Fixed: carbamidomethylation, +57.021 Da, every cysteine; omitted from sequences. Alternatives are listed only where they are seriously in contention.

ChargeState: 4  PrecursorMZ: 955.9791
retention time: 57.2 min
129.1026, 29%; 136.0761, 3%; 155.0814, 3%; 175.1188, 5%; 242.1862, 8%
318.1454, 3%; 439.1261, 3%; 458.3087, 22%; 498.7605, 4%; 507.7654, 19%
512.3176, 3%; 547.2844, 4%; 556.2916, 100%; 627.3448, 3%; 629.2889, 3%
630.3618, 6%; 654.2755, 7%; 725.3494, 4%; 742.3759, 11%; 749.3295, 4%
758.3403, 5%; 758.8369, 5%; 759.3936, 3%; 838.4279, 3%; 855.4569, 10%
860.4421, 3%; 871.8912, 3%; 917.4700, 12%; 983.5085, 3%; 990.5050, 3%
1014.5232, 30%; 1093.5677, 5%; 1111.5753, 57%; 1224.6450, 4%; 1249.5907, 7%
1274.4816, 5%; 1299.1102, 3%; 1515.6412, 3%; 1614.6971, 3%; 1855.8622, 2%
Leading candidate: IKPGYMGTAASCYDVQIIDDKGNVLPPGTEGDIGIR [90%]
Modified residues: only the fixed ones; Calculated monoisotopic mass: 3819.8812 Da; Matched intensity: 84%; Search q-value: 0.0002; Protein: Acyl-coenzyme A synthetase ACSM2A, mitochondrial (ACSM2A, Q08AH3); Location: 378-413; Taxon: Homo sapiens; Neutral mass: 3819.887 Da
Labelled peaks: {"136.08": "Imm-Y", "155.08": "int(PG)", "175.12": "y1", "242.19": "b2", "318.15": "int(PGY)", "439.13": "int(CYD)", "458.31": "y4", "498.76": "y10-18(2+)", "507.77": "y10(2+)", "547.28": "y11-18(2+)", "556.29": "y11(2+)", "630.36": "y6", "742.38": "y7-17", "749.33": "b14-18(2+)", "758.34": "b14(2+)", "758.84": "b14(2+) 13C", "759.39": "y7", "860.44": "y8", "871.89": "b16(2+)", "917.47": "y9", "983.51": "y19(2+)", "990.51": "b10", "1014.52": "y10", "1093.57": "y11-18", "1111.58": "y11", "1224.65": "y12", "1249.59": "b23(2+)", "1299.11": "b24(2+)", "1515.64": "b14", "1614.70": "b15", "1855.86": "b17"}

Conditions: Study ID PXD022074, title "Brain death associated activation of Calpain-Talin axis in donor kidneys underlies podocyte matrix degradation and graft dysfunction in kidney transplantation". Biological source: Homo sapiens. Enzyme used for proteolysis: trypsin. Analysis was carried out on Q Exactive HF.